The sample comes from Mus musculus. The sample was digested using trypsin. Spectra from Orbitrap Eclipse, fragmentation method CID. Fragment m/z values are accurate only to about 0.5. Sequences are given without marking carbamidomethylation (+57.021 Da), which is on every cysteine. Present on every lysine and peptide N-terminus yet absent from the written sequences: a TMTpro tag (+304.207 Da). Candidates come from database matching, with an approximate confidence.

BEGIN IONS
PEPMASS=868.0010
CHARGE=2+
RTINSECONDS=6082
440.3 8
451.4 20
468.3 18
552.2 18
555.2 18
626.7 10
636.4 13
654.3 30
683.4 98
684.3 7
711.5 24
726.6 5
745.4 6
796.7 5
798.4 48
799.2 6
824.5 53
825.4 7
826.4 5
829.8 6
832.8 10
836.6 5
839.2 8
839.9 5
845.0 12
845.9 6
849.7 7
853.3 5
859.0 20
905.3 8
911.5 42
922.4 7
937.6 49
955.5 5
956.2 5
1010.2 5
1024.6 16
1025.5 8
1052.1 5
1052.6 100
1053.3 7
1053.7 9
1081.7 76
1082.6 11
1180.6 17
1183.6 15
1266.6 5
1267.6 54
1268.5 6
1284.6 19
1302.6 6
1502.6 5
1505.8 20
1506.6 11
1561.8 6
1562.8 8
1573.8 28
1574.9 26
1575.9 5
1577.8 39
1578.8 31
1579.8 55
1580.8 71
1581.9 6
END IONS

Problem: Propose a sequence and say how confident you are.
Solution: YSVGLLDMTK - confident

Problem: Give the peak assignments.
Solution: {"a1": 440.3, "y1": 451.4, "b1": 468.3, "y2": 552.2, "b2": 555.2, "b3-H2O": 636.4, "b3": 654.3, "y3": 683.4, "y3 iso1": 684.3, "b4": 711.5, "y4": 798.4, "b5": 824.5, "b5 iso1": 825.4, "parent-H2O^2+": 859.0, "y5": 911.5, "b6": 937.6, "y6": 1024.6, "y6 iso1": 1025.5, "b7": 1052.6, "y7": 1081.7, "y7 iso1": 1082.6, "y8": 1180.6, "b8": 1183.6, "b9-H2O": 1266.6, "y9": 1267.6, "y9 iso1": 1268.5, "b9": 1284.6}

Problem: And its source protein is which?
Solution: Rod cGMP-specific 3',5'-cyclic phosphodiesterase subunit alpha (Pde6a, P27664), residues 275 to 284; number of other genes with the same peptide: 1.